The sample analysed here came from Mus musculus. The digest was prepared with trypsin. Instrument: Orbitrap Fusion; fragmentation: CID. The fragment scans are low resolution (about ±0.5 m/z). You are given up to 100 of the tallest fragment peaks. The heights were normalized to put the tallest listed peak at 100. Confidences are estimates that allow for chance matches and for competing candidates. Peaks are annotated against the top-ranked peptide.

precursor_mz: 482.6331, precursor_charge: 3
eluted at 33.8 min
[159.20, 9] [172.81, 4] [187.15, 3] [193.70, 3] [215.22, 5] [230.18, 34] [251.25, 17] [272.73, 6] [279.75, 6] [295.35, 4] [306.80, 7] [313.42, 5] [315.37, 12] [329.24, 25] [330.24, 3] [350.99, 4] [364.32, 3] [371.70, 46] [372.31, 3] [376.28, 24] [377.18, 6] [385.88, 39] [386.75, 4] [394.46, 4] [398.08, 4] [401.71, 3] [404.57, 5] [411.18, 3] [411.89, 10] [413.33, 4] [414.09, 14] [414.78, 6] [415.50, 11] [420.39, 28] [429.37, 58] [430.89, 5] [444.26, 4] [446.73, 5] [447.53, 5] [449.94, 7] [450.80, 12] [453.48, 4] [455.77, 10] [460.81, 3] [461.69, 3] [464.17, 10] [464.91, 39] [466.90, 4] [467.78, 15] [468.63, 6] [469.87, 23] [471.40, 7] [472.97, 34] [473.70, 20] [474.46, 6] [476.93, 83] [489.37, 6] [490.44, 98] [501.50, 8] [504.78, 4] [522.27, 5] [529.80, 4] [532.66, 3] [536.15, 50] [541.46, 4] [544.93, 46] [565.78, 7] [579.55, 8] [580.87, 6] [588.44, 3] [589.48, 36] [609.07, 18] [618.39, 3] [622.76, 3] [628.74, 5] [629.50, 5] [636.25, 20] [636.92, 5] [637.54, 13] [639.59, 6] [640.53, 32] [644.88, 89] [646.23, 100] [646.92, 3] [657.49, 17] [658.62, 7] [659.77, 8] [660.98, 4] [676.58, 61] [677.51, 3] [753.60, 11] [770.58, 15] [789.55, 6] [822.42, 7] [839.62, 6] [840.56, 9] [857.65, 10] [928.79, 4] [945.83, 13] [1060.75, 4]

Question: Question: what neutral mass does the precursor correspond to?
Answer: 1444.877 Da, from (m/z − 1.00728) × 3.

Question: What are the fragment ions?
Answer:
376.28,y1+
490.44,y2+
589.48,y3+
676.58,y4+
789.55,y5+
945.83,y7+
473.70,y7++
1060.75,y8+
501.50,b2+
251.25,b2++
657.49,b4+
329.24,b4++
770.58,b5+
385.88,b5++
857.65,b6+
429.37,b6++
536.15,b8++
839.62,b6-H2O+
840.56,b6-NH3+
420.39,b6-H2O++
469.87,b7-H2O++
476.93,precursor-H2O+++
377.18,y1+ isotope
658.62,b4+ isotope
677.51,y4+ isotope

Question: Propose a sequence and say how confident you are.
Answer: [TMT6plex]-RDGVISVNK[TMT6plex]
Conf.: confident

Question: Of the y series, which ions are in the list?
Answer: y1, y2, y3, y4, y5, y7 and y8.